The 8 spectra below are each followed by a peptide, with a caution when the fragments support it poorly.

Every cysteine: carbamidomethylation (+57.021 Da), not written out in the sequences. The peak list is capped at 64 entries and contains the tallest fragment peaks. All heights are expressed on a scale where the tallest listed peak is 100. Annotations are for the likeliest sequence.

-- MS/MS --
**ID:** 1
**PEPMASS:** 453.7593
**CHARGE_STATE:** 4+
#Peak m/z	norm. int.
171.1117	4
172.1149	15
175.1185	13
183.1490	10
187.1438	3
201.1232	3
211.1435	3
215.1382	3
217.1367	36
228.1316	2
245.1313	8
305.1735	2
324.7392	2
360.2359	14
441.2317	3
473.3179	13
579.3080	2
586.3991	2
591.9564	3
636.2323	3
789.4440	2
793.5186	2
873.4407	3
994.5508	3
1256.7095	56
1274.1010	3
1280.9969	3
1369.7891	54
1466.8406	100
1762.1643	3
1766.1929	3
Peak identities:
m/z 175.1185: y1 +R
m/z 360.2359: y3 +GK
m/z 473.3179: y4 +L
m/z 586.3991: y5 +L
m/z 1256.7095: y11
m/z 1369.7891: y12 +L
m/z 1466.8406: y13 +P
m/z 245.1313: b2 +ML
m/z 441.2317: b8-17^2
m/z 217.1367: a2
m/z 171.1117: internal LG
m/z 183.1490: internal PL-28
m/z 187.1438: internal LT-28
m/z 211.1435: internal PL
m/z 215.1382: internal LT
First choice: MLTPLGREQAELLGKR (confident, 99%)

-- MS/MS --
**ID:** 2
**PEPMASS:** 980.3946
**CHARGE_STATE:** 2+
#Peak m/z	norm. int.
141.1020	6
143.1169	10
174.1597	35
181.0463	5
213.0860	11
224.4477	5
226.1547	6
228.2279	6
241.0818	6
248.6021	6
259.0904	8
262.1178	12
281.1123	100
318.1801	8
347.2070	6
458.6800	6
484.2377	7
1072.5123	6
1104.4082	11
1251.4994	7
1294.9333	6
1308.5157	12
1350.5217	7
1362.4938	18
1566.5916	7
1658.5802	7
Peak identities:
m/z 281.1123: y2 +FD
m/z 259.0904: b2 +EE
m/z 484.2377: b4 +PK
m/z 1362.4938: b12
m/z 1566.5916: b14 +FG
m/z 241.0818: b2-18
m/z 226.1547: internal PK
m/z 262.1178: internal GFG
m/z 318.1801: internal FGL
First choice: EEPKEESDDDMGFGLFD (fairly confident, 90%)

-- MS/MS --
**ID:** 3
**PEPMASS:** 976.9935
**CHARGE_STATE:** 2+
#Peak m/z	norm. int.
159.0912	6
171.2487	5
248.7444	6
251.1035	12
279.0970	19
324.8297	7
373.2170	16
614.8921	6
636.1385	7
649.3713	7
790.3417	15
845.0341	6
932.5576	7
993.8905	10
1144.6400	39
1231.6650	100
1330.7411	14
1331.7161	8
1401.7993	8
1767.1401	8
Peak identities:
m/z 373.2170: y3 +PTR
m/z 649.3713: y5 +YL
m/z 932.5576: y8 +GLI
m/z 1144.6400: y10 +PD
m/z 1231.6650: y11 +S
m/z 1330.7411: y12 +V
m/z 1401.7993: y13 +A
m/z 279.0970: b2 +DY
m/z 251.1035: a2
First choice: DYLCAVSPDGLIYLPTR (confident, 99%)

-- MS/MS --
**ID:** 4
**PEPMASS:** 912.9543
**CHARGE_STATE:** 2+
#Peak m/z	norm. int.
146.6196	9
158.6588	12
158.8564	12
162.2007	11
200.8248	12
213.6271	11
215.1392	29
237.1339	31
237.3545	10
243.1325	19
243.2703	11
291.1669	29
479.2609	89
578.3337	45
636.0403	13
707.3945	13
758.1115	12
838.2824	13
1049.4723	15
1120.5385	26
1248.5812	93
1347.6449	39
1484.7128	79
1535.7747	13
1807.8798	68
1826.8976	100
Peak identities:
m/z 291.1669: y3 +GSK
m/z 243.1325: b2 +EI
m/z 479.2609: b4 +VH
m/z 578.3337: b5 +V
m/z 215.1392: a2
First choice: EIVHVQAGQCGNQIGSK (fairly confident, 90%)

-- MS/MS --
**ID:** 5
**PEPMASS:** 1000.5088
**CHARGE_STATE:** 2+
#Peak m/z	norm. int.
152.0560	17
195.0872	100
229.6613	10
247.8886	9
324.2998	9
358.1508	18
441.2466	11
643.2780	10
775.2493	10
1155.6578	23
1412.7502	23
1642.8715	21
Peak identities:
m/z 1155.6578: y10
m/z 1412.7502: y13 +GAE
m/z 1642.8715: y15 +TE
m/z 195.0872: b2 +GH
m/z 358.1508: b3 +Y
First choice: GHYTEGAELVDNVLDVIR (tentative, 60%)

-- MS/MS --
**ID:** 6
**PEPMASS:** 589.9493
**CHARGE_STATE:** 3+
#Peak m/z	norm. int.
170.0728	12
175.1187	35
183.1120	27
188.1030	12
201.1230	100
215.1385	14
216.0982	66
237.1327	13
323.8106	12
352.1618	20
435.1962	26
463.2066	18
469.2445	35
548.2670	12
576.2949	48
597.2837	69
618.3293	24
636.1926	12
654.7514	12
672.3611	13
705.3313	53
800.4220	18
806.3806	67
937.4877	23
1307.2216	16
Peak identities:
m/z 175.1187: y1 +R
m/z 463.2066: y3 +CQ
m/z 576.2949: y4 +I
m/z 705.3313: y5 +E
m/z 806.3806: y6 +T
m/z 216.0982: b2 +NT
m/z 188.1030: a2
First choice: NTVGFSGADLTEICQR (fairly confident, 90%)

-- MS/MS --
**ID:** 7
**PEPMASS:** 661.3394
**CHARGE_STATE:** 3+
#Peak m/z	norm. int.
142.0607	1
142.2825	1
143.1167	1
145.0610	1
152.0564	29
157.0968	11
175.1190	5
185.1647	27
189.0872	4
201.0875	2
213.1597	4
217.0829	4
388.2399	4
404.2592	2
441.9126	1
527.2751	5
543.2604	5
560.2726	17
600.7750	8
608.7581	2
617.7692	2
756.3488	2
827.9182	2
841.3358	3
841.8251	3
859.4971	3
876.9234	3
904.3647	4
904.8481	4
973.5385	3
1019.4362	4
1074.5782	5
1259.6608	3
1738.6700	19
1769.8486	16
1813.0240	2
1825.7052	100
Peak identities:
m/z 404.2592: y3 +RTK
m/z 859.4971: y7
m/z 973.5385: y8 +N
m/z 1074.5782: y9 +T
m/z 1259.6608: y11 +NA
m/z 827.9182: y14^2 +TMY
m/z 1769.8486: y15 +D
m/z 213.1597: b2 +IV
m/z 560.2726: b5 +DTM
m/z 876.9234: y15-17^2
m/z 185.1647: a2
First choice: IVDTMYNATNNELVRTK (confident, 99%)

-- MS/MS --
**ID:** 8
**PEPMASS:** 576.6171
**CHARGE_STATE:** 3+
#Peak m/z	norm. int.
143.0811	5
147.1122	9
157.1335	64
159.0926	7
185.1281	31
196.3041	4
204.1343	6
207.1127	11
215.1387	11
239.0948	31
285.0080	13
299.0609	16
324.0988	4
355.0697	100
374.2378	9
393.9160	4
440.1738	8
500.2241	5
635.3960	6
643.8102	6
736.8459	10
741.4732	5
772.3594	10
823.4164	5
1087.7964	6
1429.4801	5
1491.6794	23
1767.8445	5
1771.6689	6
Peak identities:
m/z 147.1122: y1 +K
m/z 204.1343: y2 +G
m/z 374.2378: y4 +GL
m/z 643.8102: y13^2
m/z 736.8459: y15^2 +AD
m/z 772.3594: y16^2 +A
m/z 185.1281: b2 +AL
m/z 157.1335: a2
First choice: ALAADGTCTGEHGIGLGK (fairly confident, 90%)

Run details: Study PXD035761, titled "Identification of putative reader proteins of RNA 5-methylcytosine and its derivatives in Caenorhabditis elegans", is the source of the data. Sample source (organism): Caenorhabditis elegans. RNA pulldown study to find proteins that read 5-methylcytosine (m5C) and its oxidised derivatives (hm5C, hm5Cm, f5C) in C. elegans. Biotinylated RNA baits carrying modified cytosines in single-strand, double-strand and loop contexts were incubated with whole-worm lysates from gravid adults, with beads-only and unmodified-C baits as controls, in biological triplicate. The digestion used trypsin. MS instrument: Q Exactive. The software merged each recognised isotope cluster into one peak at charge 1.